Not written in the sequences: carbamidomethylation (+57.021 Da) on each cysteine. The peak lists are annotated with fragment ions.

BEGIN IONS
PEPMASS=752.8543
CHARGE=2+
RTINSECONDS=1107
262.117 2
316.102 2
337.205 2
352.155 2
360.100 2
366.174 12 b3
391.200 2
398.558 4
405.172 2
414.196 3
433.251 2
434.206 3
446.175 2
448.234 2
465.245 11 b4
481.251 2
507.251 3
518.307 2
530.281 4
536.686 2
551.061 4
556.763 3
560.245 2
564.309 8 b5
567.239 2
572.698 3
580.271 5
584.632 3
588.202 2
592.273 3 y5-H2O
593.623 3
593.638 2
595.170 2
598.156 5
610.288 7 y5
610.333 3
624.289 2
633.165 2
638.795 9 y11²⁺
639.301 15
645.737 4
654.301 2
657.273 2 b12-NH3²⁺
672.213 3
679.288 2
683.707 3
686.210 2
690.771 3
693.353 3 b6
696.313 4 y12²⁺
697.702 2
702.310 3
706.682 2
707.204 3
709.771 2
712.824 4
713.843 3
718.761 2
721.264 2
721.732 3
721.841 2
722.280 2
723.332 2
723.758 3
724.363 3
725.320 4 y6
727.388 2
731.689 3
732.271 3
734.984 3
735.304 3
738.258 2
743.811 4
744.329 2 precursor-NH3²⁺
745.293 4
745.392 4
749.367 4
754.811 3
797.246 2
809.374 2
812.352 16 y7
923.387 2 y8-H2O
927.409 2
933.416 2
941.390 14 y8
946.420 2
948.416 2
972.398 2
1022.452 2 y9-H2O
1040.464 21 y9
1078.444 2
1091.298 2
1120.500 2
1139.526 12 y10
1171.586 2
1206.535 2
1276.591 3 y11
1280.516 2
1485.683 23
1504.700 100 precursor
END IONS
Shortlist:
1) IDHVVESDSGQYR	confident, 99%
Modifications: none | Calculated mass: 1503.6954 Da | Precursor mass error: -0.9 ppm | Matched intensity: 49% | Stretches of unproven order: S9-R13

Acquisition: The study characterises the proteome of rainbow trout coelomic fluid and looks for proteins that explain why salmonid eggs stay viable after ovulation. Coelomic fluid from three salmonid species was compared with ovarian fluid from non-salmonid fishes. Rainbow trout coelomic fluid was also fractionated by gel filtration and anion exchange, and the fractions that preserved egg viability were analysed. The proteins had been digested by trypsin. Mass spectrometer: timsTOF Pro.